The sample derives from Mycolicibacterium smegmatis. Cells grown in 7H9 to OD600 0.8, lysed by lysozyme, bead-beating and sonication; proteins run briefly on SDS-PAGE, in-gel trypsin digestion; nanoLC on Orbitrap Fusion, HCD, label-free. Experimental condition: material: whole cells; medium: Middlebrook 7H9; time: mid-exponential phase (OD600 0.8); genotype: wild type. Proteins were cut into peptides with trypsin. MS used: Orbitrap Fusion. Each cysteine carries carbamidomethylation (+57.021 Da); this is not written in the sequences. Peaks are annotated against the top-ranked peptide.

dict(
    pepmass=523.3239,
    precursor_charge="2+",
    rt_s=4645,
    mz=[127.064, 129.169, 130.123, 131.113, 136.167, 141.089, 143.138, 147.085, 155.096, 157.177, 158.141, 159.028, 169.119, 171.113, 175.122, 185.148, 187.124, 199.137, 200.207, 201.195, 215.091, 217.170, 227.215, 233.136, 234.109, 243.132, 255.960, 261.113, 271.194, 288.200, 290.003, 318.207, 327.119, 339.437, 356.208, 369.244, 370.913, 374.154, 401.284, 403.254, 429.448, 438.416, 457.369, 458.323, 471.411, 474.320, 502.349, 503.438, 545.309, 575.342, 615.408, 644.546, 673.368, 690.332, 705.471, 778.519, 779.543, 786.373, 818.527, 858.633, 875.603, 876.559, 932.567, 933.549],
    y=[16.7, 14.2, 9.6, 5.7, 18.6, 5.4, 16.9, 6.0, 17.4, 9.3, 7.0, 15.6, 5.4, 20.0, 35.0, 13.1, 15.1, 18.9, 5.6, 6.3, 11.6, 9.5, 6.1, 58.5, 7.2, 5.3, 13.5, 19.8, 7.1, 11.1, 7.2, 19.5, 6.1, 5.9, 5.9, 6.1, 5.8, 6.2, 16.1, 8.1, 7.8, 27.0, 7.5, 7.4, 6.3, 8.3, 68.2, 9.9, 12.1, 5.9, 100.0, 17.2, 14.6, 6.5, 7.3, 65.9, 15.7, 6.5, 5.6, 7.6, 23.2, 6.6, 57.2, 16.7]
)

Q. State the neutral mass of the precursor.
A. That works out to 1044.633 Da: (m/z − 1.00728) × 2.

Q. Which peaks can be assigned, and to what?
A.
175.122  y1
288.200  y2
401.284  y3
502.349  y4
615.408  y5
932.567  y8
171.113  b2

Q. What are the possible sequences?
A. IGPYLTLLR, 99%

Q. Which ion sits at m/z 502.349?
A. m/z 502.349 corresponds to y4, i.e. the last 4 residues (TLLR), charge 1+.

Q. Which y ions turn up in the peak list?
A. y1, y2, y3, y4, y5 and y8.

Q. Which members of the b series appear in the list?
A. b2.

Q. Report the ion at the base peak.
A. m/z 615.408 is due to y5, that is, the last 5 residues (LTLLR), charge 1+.